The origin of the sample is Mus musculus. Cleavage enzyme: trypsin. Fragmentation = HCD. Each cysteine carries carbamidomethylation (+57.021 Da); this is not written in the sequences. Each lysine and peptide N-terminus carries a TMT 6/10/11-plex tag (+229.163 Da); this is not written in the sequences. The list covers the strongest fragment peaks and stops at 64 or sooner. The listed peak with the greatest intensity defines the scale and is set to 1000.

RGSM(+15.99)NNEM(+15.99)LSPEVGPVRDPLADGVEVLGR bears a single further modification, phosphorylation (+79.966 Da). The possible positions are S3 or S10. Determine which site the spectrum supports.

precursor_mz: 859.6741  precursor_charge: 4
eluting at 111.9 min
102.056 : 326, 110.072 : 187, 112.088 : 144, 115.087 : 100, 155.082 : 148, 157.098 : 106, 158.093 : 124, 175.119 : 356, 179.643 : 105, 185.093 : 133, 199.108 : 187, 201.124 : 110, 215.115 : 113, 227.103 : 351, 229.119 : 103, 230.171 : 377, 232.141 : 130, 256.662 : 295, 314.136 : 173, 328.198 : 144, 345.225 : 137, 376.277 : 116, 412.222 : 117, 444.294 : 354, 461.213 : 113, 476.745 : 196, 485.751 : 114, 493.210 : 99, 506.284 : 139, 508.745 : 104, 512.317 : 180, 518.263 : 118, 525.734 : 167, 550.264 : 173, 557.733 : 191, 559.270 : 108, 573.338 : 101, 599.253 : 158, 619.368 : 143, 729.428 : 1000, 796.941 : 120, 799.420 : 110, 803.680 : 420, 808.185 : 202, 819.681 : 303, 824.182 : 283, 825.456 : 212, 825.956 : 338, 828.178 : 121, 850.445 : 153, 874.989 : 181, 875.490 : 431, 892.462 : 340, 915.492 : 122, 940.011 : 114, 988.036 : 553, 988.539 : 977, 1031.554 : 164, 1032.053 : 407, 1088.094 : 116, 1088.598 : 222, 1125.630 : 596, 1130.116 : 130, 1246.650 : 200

S3 bears the modification, and the peptide is RGS(+79.97)M(+15.99)NNEM(+15.99)LSPEVGPVRDPLADGVEVLGR. Supporting ion data: b(7)++ at 557.733, y(20)++ at 1031.554 and y(21)++ at 1088.094. Fit: S3, not S10.

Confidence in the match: 99%
Peak annotations:
| m/z | ion |
|---|---|
| 175.119 | y(1)+ |
| 232.141 | y(2)+ |
| 345.225 | y(3)+ |
| 444.294 | y(4)+ |
| 573.338 | y(5)+ |
| 729.428 | y(7)+ |
| 915.492 | y(9)+ |
| 1125.630 | y(11)+ |
| 796.941 | y(15)++ |
| 825.456 | y(16)++ |
| 874.989 | y(17)++ |
| 988.036 | y(19)++ |
| 1031.554 | y(20)++ |
| 1088.094 | y(21)++ |
| 493.210 | b(6)++ |
| 557.733 | b(7)++ |
| 158.093 | y(1)-NH3+ |
| 215.115 | y(2)-NH3+ |
| 328.198 | y(3)-NH3+ |
| 506.284 | y(10)-NH3++ |
| 512.317 | b(3)-H3PO4+ |
| 256.662 | b(3)-H3PO4++ |
| 508.745 | b(7)-H3PO4++ |
| 314.136 | int(SPE) |
| 102.056 | imm E |
| 112.088 | imm R-NH3 |
| 230.171 | cleaved tag |
| 825.956 | y(16)++ isotope |
| 988.539 | y(19)++ isotope |
| 1088.598 | y(21)++ isotope |